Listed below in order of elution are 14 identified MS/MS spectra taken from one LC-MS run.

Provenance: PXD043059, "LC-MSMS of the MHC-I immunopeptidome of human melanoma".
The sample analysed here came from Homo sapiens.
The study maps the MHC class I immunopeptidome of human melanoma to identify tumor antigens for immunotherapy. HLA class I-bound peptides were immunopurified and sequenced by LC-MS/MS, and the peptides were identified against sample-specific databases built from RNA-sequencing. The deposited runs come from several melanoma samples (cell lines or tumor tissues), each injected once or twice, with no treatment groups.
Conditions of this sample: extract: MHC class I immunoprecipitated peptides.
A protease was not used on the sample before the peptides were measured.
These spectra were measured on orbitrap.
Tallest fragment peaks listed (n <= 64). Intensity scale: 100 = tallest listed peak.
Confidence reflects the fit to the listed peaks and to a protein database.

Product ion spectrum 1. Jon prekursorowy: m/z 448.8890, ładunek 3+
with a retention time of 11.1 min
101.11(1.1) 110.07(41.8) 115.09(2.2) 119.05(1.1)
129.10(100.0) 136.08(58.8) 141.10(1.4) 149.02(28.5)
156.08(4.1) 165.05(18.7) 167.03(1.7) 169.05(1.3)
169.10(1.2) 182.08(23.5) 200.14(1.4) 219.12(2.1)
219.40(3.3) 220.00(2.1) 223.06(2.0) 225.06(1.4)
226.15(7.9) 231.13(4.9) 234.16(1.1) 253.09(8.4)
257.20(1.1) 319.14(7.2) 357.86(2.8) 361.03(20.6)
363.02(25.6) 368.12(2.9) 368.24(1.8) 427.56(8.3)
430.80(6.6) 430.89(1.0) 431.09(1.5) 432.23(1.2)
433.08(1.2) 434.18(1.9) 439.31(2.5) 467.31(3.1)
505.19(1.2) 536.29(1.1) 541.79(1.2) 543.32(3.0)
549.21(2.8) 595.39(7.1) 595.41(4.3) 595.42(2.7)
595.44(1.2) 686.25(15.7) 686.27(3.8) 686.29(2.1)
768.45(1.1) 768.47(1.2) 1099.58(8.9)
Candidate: RM[Oxidation]KVKHDDHY
Est. probability: 0.99
Close rivals: none
Peak labels:
101.11 → K immonium
110.07 → H immonium
136.08 → Y immonium
182.08 → y1
319.14 → y2
368.12 → internal HDD
427.56 → precursor-CH4SO 3+
432.23 → b3
434.18 → y3
595.41 → b5-CH4SO
686.25 → y5
1099.58 → b9-CH4SO

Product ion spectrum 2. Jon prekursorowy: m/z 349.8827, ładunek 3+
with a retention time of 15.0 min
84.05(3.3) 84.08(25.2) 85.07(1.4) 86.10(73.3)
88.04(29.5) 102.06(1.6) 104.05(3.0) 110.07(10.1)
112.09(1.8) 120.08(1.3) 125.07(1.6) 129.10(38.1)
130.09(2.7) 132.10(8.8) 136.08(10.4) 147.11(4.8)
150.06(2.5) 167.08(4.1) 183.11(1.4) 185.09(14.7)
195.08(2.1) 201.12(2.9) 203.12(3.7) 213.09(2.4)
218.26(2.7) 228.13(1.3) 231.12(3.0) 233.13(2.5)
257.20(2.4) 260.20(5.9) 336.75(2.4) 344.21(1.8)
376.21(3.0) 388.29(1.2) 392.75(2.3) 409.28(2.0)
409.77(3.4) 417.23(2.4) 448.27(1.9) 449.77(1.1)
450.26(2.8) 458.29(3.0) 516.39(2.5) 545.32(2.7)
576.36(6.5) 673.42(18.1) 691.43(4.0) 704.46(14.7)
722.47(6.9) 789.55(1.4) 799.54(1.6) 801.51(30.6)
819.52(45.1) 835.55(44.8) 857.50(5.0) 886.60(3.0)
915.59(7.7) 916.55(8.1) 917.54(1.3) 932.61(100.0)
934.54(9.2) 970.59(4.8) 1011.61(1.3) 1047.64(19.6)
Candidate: DPYRKKKL
Est. probability: 0.99
Close rivals: none
Peak labels:
84.08 → K-NH3 immonium
86.10 → L/I immonium
88.04 → a1
112.09 → R-NH3 immonium
132.10 → y1
136.08 → Y immonium
185.09 → a2
195.08 → b2-H2O
213.09 → b2
257.20 → internal KK
260.20 → y2
336.75 → y5 2+
388.29 → y3
409.77 → y6-NH3 2+
417.23 → internal PYR
448.27 → internal YRK
449.77 → b7-H2O 2+
450.26 → b7-NH3 2+
458.29 → y7-NH3 2+
516.39 → y4
545.32 → internal PYRK
576.36 → internal YRKK
673.42 → internal PYRKK
801.51 → internal PYRKKK
835.55 → y6
915.59 → y7-NH3
916.55 → b7
932.61 → y7
1047.64 → precursor

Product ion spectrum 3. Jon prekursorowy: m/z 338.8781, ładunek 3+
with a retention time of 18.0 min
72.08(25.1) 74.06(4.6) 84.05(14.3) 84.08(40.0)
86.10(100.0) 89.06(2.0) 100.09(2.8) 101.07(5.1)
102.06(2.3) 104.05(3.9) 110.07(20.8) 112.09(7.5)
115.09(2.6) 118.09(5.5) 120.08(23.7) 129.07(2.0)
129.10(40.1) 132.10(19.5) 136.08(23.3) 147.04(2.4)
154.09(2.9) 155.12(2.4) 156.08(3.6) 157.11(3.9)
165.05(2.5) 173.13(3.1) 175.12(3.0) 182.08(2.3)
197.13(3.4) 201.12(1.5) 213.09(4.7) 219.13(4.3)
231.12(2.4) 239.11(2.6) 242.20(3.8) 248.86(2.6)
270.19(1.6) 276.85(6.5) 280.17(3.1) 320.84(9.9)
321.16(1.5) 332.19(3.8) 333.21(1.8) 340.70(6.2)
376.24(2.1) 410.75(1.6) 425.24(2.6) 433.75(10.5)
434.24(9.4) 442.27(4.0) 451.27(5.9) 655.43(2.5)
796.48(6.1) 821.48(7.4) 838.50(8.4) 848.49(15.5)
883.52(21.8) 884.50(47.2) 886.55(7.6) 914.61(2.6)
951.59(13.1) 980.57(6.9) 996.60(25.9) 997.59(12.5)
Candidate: QQRKRVSL
Est. probability: 0.90
Close rivals: none
Peak labels:
72.08 → V immonium
84.05 → Q-NH3 immonium
84.08 → K-NH3 immonium
86.10 → L/I immonium
101.07 → a1
112.09 → R-NH3 immonium
132.10 → y1
201.12 → y2-H2O
219.13 → y2
333.21 → precursor-NH3 3+
340.70 → b5-NH3 2+
433.75 → b7-NH3 2+
442.27 → b7 2+
883.52 → b7
886.55 → y7

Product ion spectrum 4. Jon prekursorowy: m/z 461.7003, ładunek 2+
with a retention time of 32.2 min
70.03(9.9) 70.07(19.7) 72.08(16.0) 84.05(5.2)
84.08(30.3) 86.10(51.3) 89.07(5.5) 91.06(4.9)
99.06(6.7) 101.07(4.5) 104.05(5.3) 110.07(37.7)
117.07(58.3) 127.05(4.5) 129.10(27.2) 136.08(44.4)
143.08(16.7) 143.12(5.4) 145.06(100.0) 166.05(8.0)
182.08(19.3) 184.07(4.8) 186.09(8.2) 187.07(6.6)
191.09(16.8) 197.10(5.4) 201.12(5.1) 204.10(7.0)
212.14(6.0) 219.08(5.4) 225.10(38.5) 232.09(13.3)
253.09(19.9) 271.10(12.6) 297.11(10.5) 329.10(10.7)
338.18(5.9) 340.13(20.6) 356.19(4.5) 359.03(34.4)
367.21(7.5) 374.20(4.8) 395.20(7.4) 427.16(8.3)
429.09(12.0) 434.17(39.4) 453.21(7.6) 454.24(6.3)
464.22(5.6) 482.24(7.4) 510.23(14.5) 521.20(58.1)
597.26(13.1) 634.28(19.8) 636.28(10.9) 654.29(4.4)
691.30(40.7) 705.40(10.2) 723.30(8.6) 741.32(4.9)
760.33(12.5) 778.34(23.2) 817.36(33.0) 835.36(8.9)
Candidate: SGSGLSHDY
Est. probability: 0.99
Close rivals: none
Peak labels:
86.10 → L/I immonium
110.07 → H immonium
117.07 → a2
127.05 → b2-H2O
136.08 → Y immonium
145.06 → b2
182.08 → y1
197.10 → internal SH-CO
201.12 → internal LS
204.10 → a3
225.10 → internal SH
232.09 → b3
253.09 → internal HD
271.10 → b4-H2O
297.11 → y2
338.18 → internal LSH
340.13 → internal SHD
395.20 → internal GLSH
434.17 → y3
453.21 → internal LSHD
521.20 → y4
634.28 → y5
691.30 → y6
723.30 → b8-H2O
741.32 → b8
760.33 → y7-H2O
778.34 → y7
817.36 → y8-H2O
835.36 → y8

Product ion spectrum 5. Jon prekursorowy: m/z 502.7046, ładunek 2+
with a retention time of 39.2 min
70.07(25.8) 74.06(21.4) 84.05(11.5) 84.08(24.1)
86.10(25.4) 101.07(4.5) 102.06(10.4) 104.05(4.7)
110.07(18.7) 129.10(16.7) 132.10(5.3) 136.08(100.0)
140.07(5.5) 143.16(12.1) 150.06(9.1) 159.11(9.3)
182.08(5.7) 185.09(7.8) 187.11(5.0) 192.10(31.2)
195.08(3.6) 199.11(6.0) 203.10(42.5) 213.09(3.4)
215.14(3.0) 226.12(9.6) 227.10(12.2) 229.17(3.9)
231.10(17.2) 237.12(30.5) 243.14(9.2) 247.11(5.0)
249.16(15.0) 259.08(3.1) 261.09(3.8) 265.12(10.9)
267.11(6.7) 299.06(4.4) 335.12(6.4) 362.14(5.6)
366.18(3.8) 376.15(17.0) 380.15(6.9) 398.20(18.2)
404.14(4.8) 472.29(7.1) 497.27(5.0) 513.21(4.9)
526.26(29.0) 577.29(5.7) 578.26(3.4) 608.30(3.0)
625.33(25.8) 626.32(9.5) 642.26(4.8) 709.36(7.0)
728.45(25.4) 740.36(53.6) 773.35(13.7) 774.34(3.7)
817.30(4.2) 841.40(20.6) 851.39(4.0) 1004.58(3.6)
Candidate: SSDNPQPEM
Est. probability: 0.90
Close rivals: none
Peak labels:
70.07 → P immonium
84.05 → E-H2O immonium
101.07 → Q immonium
102.06 → E immonium
104.05 → M immonium
150.06 → y1
261.09 → y2-H2O
376.15 → y3
404.14 → b4
Apparently also in the isolation window: YTDVSTRY, 2+, precursor 502.74. Ions: y1 182.08, b2 265.12, b3 380.15, y4 526.26, y5 625.33, y6 740.36, y7 841.40

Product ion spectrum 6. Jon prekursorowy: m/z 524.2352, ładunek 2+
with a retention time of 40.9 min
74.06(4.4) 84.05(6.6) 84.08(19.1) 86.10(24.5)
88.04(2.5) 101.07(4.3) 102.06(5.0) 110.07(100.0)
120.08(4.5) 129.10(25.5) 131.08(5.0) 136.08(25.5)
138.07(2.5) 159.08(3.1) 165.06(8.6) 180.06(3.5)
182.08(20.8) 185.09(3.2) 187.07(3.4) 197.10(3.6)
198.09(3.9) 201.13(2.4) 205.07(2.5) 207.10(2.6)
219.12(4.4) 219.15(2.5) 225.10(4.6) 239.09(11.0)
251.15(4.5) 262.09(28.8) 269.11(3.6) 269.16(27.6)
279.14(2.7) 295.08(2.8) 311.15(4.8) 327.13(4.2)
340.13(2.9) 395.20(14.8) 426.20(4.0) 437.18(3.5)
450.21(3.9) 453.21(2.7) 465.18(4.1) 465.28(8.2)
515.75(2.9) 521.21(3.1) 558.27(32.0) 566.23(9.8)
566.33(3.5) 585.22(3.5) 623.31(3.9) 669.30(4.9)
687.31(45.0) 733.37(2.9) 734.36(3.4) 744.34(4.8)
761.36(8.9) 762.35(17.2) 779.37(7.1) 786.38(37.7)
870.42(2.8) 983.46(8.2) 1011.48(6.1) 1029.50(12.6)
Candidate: GGM[Oxidation]VEYGRY
Est. probability: 0.99
Close rivals: none
Peak labels:
84.05 → E-H2O immonium
102.06 → E immonium
136.08 → Y immonium
182.08 → y1
198.09 → b3-CH4SO
262.09 → b3
395.20 → y3
558.27 → y4
669.30 → y5-H2O
687.31 → y5
786.38 → y6

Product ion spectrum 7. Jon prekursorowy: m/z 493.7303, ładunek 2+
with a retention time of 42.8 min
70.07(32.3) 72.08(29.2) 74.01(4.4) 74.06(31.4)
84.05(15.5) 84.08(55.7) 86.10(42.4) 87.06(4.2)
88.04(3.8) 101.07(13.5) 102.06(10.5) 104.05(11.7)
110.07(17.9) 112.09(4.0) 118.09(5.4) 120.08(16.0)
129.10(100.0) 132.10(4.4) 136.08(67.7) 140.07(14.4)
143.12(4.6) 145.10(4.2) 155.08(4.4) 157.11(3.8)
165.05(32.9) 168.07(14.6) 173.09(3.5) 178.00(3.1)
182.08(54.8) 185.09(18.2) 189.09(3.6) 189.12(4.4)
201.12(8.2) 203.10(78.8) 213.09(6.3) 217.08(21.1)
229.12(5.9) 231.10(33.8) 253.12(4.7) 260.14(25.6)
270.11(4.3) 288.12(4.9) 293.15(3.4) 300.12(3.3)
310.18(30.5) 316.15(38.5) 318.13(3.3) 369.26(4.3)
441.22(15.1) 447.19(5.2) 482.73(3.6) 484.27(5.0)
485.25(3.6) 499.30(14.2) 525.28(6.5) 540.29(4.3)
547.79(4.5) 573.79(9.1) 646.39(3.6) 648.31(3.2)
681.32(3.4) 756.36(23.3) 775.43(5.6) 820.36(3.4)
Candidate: TESEVMKY
Est. probability: 0.99
Close rivals: none
Peak labels:
72.08 → V immonium
74.06 → a1
84.05 → E-H2O immonium
84.08 → K-NH3 immonium
102.06 → E immonium
104.05 → M immonium
136.08 → Y immonium
182.08 → y1
203.10 → a2
213.09 → b2-H2O
231.10 → b2
293.15 → y2-NH3
300.12 → b3-H2O
310.18 → y2
316.15 → internal SEV
318.13 → b3
441.22 → y3
540.29 → y4
756.36 → y6

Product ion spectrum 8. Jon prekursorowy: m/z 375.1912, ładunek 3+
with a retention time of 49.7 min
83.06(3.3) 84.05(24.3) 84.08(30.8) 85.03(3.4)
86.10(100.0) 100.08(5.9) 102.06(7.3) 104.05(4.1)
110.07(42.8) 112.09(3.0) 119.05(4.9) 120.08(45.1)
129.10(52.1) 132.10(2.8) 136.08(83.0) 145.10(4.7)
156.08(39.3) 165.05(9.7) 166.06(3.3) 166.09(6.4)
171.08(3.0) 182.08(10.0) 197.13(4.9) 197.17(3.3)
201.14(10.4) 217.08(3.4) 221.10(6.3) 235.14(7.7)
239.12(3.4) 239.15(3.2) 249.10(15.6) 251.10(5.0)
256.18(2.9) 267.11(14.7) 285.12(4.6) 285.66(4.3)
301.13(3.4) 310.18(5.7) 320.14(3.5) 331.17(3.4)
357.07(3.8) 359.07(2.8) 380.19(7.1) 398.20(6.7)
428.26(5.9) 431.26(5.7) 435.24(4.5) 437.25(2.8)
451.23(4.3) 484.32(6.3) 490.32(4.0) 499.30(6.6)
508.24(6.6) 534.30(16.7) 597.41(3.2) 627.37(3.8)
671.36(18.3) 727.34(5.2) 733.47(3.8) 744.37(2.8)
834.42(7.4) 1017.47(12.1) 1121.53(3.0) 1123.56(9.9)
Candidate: LEHAFQLEH
Est. probability: 0.99
Close rivals: none
Peak labels:
84.05 → E-H2O immonium
86.10 → L/I immonium
102.06 → E immonium
110.07 → H immonium
120.08 → F immonium
156.08 → y1
267.11 → y2-H2O
285.12 → y2
380.19 → b3
398.20 → y3
451.23 → b4
727.34 → y6-NH3
744.37 → y6
1123.56 → precursor

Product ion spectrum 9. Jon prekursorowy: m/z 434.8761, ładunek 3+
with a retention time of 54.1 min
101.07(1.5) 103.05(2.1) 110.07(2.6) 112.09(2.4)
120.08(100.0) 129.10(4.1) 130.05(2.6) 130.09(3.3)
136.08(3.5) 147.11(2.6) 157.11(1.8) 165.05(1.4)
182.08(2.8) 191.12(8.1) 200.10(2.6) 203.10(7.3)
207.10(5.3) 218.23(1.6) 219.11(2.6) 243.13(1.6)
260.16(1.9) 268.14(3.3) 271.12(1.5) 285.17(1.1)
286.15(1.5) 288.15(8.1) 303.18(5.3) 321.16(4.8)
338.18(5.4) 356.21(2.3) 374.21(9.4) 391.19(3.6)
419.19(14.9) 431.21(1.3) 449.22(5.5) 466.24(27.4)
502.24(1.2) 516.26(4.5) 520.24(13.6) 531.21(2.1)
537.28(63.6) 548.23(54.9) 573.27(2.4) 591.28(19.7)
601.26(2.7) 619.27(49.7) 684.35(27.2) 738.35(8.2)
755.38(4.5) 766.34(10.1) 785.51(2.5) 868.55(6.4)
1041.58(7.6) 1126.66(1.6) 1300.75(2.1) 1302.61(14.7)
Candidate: RMMEAFAQRY
Est. probability: 0.99
Close rivals: none
Peak labels:
101.07 → Q immonium
112.09 → R-NH3 immonium
120.08 → F immonium
136.08 → Y immonium
182.08 → y1
191.12 → internal AF-CO
200.10 → internal AQ
219.11 → internal AF
260.16 → a2
271.12 → b2-NH3
285.17 → internal QR
288.15 → b2
321.16 → y2-NH3
338.18 → y2
356.21 → internal AQR
391.19 → a3
419.19 → b3
449.22 → y3-NH3
466.24 → y3
520.24 → a4
531.21 → b4-NH3
537.28 → y4
548.23 → b4
591.28 → a5
601.26 → b5-H2O
619.27 → b5
684.35 → y5
738.35 → a6
755.38 → y6
766.34 → b6
1302.61 → precursor

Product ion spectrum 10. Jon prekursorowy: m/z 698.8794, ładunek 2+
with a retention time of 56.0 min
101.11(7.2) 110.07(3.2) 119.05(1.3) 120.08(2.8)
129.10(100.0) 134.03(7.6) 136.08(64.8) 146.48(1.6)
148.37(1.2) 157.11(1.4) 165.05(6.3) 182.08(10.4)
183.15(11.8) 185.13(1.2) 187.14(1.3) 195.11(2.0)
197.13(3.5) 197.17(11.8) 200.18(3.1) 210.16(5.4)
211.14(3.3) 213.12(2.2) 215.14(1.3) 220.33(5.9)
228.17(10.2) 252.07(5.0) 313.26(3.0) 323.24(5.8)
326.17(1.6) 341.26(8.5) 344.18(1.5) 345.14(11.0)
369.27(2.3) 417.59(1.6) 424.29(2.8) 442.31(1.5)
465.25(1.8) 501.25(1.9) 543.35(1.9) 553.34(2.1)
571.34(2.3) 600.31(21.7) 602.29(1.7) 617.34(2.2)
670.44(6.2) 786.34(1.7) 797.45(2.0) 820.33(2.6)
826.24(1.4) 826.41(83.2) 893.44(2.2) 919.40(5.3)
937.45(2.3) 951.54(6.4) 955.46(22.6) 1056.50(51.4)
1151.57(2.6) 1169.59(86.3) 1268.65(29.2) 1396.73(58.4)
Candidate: KVLTEPEVRYY
Est. probability: 0.99
Close rivals: none
Peak labels:
101.11 → a1
136.08 → Y immonium
182.08 → y1
187.14 → internal LT-CO
197.13 → internal LT-H2O
200.18 → a2
210.16 → b2-H2O
211.14 → b2-NH3
215.14 → internal LT
228.17 → b2
313.26 → a3
323.24 → b3-H2O
326.17 → internal PEV
341.26 → b3
344.18 → internal LTE
345.14 → y2
424.29 → b4-H2O
442.31 → b4
501.25 → y3
543.35 → a5
553.34 → b5-H2O
571.34 → b5
600.31 → y4
797.45 → b7
826.41 → y6
937.45 → y7-H2O
955.46 → y7
1056.50 → y8
1151.57 → y9-H2O
1169.59 → y9
1268.65 → y10

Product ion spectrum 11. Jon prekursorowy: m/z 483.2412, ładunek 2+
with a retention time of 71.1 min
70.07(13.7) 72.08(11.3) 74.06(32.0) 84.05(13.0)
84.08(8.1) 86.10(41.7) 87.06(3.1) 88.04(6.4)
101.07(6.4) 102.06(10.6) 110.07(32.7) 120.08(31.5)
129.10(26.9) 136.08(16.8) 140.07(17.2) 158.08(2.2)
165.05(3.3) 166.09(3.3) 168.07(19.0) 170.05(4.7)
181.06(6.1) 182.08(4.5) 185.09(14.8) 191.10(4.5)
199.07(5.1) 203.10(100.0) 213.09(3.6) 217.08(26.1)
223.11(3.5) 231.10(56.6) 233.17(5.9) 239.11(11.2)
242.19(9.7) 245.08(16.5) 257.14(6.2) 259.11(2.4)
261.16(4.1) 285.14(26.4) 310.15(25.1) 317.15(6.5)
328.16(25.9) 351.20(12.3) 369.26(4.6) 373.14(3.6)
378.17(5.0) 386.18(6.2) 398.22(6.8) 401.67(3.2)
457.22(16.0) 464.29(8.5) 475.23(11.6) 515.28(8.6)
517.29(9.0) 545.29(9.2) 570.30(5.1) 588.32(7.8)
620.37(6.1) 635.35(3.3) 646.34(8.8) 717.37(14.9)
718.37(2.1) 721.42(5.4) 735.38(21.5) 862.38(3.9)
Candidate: TEFLFHTA
Est. probability: 0.99
Close rivals: none
Peak labels:
74.06 → a1
84.05 → E-H2O immonium
86.10 → L/I immonium
102.06 → E immonium
110.07 → H immonium
120.08 → F immonium
191.10 → y2
203.10 → a2
213.09 → b2-H2O
231.10 → b2
233.17 → internal FL-CO
239.11 → internal HT
257.14 → internal FH-CO
261.16 → internal FL
285.14 → internal FH
310.15 → y3-H2O
328.16 → y3
378.17 → b3
386.18 → internal FHT
398.22 → internal LFH
457.22 → y4-H2O
475.23 → y4
545.29 → internal FLFH
570.30 → y5-H2O
588.32 → y5
717.37 → y6-H2O
735.38 → y6
Apparently also in the isolation window: DETGVLKGF, 2+, precursor 483.25. Ions: y1 166.09, y2 223.11, b2 245.08, y3 351.20, y4 464.29, y6 620.37, y7 721.42

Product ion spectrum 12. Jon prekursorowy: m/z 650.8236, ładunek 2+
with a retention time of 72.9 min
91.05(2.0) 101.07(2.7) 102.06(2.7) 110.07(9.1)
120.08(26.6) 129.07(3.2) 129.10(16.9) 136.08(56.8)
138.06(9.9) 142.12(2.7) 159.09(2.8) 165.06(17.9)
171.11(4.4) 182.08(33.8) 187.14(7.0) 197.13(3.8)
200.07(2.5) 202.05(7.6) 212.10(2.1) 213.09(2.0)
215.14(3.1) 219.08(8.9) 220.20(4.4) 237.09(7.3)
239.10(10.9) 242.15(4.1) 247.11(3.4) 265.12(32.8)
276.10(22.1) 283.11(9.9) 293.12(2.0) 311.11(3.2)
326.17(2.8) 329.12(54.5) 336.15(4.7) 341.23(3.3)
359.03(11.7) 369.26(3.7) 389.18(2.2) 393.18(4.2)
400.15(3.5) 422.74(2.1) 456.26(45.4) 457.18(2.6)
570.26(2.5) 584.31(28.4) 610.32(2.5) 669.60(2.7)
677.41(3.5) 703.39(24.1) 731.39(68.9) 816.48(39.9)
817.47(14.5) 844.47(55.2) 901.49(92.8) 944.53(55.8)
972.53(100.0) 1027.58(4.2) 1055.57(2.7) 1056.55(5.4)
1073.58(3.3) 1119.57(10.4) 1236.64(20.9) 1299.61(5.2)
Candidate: RIADQFLGAM[Oxidation]Y
Est. probability: 0.99
Close rivals: none
Peak labels:
101.07 → Q immonium
120.08 → F immonium
129.07 → internal GA
136.08 → Y immonium
171.11 → internal LG
182.08 → y1
219.08 → internal AM[Oxidation]
242.15 → internal LGA
265.12 → y2-CH4SO
276.10 → internal GAM[Oxidation]
311.11 → y2-H2O
329.12 → y2
336.15 → y3-CH4SO
341.23 → b3
389.18 → internal LGAM[Oxidation]
393.18 → y4-CH4SO
400.15 → y3
422.74 → b7 2+
456.26 → b4
457.18 → y4
570.26 → y5
584.31 → b5
703.39 → a6
731.39 → b6
816.48 → a7
844.47 → b7
901.49 → b8
944.53 → a9
972.53 → b9
1055.57 → b10-CH4SO
1119.57 → b10

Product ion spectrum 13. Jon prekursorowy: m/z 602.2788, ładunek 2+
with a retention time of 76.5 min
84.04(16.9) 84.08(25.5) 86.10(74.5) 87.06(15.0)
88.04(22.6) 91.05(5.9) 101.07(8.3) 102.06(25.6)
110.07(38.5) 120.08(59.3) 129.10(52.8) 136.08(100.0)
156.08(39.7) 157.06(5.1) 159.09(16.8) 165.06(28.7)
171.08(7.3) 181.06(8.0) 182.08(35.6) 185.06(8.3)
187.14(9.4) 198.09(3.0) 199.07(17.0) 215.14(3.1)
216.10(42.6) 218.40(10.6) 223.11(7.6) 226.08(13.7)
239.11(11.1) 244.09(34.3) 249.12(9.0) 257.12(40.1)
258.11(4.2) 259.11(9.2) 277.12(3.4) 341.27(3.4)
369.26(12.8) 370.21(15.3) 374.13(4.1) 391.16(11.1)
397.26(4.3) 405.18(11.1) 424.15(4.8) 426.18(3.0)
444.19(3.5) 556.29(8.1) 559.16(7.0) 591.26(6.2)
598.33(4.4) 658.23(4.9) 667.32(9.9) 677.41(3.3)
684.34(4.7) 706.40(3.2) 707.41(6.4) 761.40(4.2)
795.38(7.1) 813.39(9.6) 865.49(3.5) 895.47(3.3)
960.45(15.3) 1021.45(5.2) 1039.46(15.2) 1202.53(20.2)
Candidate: NEFEQWITH
Est. probability: 0.99
Close rivals: none
Peak labels:
84.04 → E-H2O immonium
86.10 → L/I immonium
87.06 → a1
101.07 → Q immonium
102.06 → E immonium
110.07 → H immonium
120.08 → F immonium
156.08 → y1
159.09 → W immonium
187.14 → internal IT-CO
215.14 → internal IT
216.10 → a2
226.08 → b2-H2O
239.11 → y2-H2O
244.09 → b2
249.12 → internal EF-CO
257.12 → y2
258.11 → internal EQ
259.11 → internal EF-H2O
277.12 → internal EF
370.21 → y3
374.13 → b3-NH3
391.16 → b3
405.18 → internal FEQ
426.18 → internal EQW-H2O
444.19 → internal EQW
556.29 → y4
591.26 → internal FEQW
667.32 → y5-NH3
684.34 → y5
795.38 → y6-H2O
813.39 → y6
960.45 → y7

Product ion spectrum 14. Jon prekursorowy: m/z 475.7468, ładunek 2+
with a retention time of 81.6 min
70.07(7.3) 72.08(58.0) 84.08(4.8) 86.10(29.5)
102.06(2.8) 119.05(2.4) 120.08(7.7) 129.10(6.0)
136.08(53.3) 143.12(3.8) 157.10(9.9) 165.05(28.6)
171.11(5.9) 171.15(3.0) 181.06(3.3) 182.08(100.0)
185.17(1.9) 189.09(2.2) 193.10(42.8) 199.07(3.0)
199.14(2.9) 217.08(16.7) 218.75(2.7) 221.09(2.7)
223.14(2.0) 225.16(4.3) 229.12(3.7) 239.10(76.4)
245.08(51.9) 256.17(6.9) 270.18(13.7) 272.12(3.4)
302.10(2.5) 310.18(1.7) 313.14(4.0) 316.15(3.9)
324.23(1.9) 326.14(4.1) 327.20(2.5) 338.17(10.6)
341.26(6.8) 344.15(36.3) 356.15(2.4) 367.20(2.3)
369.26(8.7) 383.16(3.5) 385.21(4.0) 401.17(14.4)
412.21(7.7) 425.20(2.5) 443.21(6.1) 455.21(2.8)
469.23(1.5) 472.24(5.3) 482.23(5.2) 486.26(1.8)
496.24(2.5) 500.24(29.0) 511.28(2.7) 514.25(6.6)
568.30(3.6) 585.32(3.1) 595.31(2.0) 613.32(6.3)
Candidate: DEVVGIVGY
Est. probability: 0.99
Close rivals: none
Peak labels:
72.08 → V immonium
86.10 → L/I immonium
102.06 → E immonium
129.10 → internal VG-CO
136.08 → Y immonium
143.12 → internal GI-CO
157.10 → internal VG
171.11 → internal GI
171.15 → internal VV-CO
182.08 → y1
199.14 → internal VV
217.08 → a2
221.09 → y2-H2O
229.12 → internal EV
239.10 → y2
245.08 → b2
256.17 → internal VVG
270.18 → internal VGI
316.15 → a3
326.14 → b3-H2O
327.20 → internal GIVG
338.17 → y3
344.15 → b3
385.21 → internal EVVG
425.20 → b4-H2O
443.21 → b4
482.23 → b5-H2O
500.24 → b5
585.32 → a6
595.31 → b6-H2O
613.32 → b6